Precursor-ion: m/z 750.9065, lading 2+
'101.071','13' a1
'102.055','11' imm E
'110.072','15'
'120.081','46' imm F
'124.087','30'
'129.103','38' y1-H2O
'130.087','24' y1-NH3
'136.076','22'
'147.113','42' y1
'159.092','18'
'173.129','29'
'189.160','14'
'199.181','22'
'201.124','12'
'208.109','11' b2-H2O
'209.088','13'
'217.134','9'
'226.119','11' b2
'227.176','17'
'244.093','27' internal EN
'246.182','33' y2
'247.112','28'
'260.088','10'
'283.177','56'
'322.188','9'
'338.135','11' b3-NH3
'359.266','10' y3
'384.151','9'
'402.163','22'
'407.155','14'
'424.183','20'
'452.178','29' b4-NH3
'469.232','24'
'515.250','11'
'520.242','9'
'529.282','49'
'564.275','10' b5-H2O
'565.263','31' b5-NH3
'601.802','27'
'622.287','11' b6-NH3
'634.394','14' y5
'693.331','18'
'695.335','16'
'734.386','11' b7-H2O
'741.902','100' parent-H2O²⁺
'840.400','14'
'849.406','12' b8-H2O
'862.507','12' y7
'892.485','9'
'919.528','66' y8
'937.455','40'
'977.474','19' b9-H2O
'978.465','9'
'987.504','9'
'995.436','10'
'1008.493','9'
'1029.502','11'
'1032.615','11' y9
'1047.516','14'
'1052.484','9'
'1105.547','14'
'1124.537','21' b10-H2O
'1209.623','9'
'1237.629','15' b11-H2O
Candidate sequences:
#1 QPENLGLDQFIVK: 0.99
Mods: none
Mass error: +0.0 ppm
Backbone bonds with an ion: 8 of 12
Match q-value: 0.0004
Protein match: Calcium uptake protein 1, mitochondrial (MICU1, A0A8V0ZK05)
Order not shown by the fragments: Q1-P2, E3-N4, L7-D8, Q9-F10
Probable second peptide in the scan: SIEDLHPPGTPPAPFGSSWTR (3+, m/z 750.37): b2 201.12, y6 693.33, b6 695.34, y7 840.40, y8 937.46, y9 1008.49, b10 1047.52, y10 1105.55

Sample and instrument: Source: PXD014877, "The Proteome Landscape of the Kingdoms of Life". The sample: organism: Gallus gallus; fraction: high-pH fraction 7. Protease used: trypsin. Which instrument and fragmentation? Q Exactive and HCD.